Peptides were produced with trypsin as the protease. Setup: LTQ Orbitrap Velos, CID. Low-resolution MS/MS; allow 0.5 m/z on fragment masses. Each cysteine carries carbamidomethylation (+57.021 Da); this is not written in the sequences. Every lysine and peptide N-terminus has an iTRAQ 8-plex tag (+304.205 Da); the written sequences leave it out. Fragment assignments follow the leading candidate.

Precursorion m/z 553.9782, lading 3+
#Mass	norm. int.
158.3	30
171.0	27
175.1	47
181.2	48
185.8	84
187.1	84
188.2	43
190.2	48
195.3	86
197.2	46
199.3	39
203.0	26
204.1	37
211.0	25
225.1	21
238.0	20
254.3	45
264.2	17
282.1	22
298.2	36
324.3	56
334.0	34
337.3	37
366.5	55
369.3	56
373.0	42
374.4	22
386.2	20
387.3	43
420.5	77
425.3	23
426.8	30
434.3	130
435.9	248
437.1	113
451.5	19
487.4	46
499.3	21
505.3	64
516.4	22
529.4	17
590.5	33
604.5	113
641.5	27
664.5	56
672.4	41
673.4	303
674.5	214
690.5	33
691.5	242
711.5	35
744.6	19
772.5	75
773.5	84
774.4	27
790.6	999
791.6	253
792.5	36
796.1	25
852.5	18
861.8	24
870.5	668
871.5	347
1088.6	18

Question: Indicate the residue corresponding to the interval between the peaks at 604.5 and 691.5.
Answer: A residue mass of 87.0, that of serine (S), matches the observed gap of 87.0.

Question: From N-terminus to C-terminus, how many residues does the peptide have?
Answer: Number of residues: 13.

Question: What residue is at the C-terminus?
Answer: Residue: arginine (R).

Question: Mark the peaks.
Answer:
- 175.1: y1
- 387.3: y7^2+
- 420.5: b1
- 434.3: y4
- 435.9: y8^2+
- 604.5: b3
- 664.5: b10^2+
- 673.4: b4-H2O
- 691.5: b4
- 772.5: b5-H2O
- 773.5: y7
- 774.4: y7 isotope
- 790.6: b5
- 791.6: b5 isotope
- 870.5: y8
- 871.5: y8 isotope

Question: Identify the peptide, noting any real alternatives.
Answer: DLASVPPELTASR (0.99)

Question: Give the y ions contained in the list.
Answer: y1, y4, y7 and y8.